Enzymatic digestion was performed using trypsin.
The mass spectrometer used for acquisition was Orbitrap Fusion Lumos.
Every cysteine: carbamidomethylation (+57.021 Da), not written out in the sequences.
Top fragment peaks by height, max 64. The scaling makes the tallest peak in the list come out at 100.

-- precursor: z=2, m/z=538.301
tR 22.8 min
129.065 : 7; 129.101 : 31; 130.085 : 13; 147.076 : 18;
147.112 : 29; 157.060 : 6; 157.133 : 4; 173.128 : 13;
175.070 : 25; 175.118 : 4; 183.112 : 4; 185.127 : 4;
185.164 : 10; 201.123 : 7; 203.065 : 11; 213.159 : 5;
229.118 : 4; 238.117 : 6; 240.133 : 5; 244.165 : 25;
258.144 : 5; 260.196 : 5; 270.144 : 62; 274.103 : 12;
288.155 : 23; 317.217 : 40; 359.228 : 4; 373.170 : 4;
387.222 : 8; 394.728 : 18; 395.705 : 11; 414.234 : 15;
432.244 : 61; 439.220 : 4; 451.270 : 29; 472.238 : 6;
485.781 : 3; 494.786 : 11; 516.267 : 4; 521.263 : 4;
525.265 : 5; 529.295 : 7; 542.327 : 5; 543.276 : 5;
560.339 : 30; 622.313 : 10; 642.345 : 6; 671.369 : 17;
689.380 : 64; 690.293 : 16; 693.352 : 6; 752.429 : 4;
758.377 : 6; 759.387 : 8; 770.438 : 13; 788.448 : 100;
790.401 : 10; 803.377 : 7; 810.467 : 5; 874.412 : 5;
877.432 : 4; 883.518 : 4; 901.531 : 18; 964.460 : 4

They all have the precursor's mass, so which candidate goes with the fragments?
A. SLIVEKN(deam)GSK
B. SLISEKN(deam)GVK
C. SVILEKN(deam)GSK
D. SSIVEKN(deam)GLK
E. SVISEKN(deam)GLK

The answer is D. The counts of b and y ions that match are 4 for A, 3 for B, 3 for C, 16 for D and 10 for E.

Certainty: 99%
Identified fragments: 129.101 y1-H2O+, 130.085 y1-NH3+, 147.076 a2+, 147.112 y1+, 157.060 b2-H2O+, 173.128 internal SI-CO, 175.070 b2+, 183.112 internal SI-H2O, 185.164 internal IV-CO, 201.123 internal SI, 213.159 internal IV, 229.118 internal VE, 240.133 internal EK-H2O, 258.144 internal EK, 260.196 y2+, 270.144 b3-H2O+, 288.155 b3+, 317.217 y3+, 359.228 a4+, 373.170 internal EKN(deam), 387.222 b4+, 394.728 y7++, 414.234 y4-H2O+, 432.244 y4+, 451.270 y8++, 472.238 internal VEKN(deam), 485.781 y9-H2O++, 494.786 y9++, 516.267 b5+, 529.295 precursor-H2O++, 560.339 y5+, 671.369 y6-H2O+, 689.380 y6+, 759.387 b7+, 770.438 y7-H2O+, 788.448 y7+, 883.518 y8-H2O+, 901.531 y8+